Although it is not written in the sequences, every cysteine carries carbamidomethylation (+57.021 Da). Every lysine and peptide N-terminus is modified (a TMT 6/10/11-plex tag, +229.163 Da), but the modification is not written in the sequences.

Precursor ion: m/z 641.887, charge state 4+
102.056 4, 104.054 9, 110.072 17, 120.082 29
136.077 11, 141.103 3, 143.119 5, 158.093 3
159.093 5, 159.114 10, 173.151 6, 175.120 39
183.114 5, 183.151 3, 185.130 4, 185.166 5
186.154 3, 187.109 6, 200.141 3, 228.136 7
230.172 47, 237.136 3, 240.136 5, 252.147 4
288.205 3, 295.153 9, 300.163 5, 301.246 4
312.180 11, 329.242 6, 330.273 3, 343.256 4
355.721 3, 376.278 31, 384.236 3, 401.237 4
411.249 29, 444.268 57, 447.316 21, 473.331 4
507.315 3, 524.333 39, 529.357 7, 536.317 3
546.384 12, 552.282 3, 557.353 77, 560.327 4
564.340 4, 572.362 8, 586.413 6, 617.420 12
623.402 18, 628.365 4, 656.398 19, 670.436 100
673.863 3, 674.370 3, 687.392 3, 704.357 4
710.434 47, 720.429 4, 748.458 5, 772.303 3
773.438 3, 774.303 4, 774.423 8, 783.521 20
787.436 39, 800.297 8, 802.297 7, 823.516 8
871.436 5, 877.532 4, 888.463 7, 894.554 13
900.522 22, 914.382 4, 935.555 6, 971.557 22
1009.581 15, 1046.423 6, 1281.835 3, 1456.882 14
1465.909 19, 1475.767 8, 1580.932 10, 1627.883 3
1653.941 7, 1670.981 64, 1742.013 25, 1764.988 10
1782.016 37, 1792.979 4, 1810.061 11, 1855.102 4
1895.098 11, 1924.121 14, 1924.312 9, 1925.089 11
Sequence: VDILINSDKVDALSVIVHR
Match confidence: 99%
Chemical formula: C109[13C]8H200N28[15N]2O33 | Calculated mass: 2563.5103 Da | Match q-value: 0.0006 | Protein match: Elongation factor 4 (lepA, Q0K8N0) | Precursor neutral mass: 2563.519 Da
Peak annotations:
- 670.436: b(4)+
- 557.353: b(3)+
- 1670.981: b(11)+
- 444.268: b(2)+
- 710.434: y(6)+
- 230.172: intact tag
- 175.120: y(1)+
- 524.333: y(4)+
- 1782.016: y(14)+
- 411.249: y(3)+
- 1742.013: b(12)+
- 783.521: b(5)+
- 1465.909: y(11)+
- 623.402: y(5)+
- 110.072: Imm-H
- 1009.581: y(9)+
- 1456.882: b(9)+
- 1924.121: b(14)-H2O+
- 894.554: y(8)+
- 312.180: y(2)+
- 1895.098: y(15)+
- 1764.988: y(14)-NH3+
- 159.114: internal SV-CO
- 1580.932: y(12)+
- 295.153: y(2)-NH3+
- 823.516: y(7)+
- 572.362: internal DKV
- 529.357: a(3)+
- 1653.941: b(11)-NH3+
- 228.136: internal IN
- 187.109: internal SV
- 329.242: b(1)+
- 877.532: y(8)-NH3+
- 720.429: b(9)-NH3++
- 1855.102: b(13)+
- 560.327: internal SDK
- 301.246: a(1)+
- 185.130: internal AL
- 674.370: internal NSDK
- 158.093: y(1)-NH3+
- 687.392: internal DKVD
- 237.136: internal VH
- 200.141: internal IN-CO
- 355.721: y(6)++

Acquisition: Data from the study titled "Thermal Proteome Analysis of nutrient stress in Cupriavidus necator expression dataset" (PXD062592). The origin of the sample is Cupriavidus necator H16. Conditions of this sample: strain: H16; material: cells. Enzymatic digestion was performed using trypsin. MS used: Q Exactive. Where isotope peaks gave a fragment's charge, it was converted to its singly charged m/z.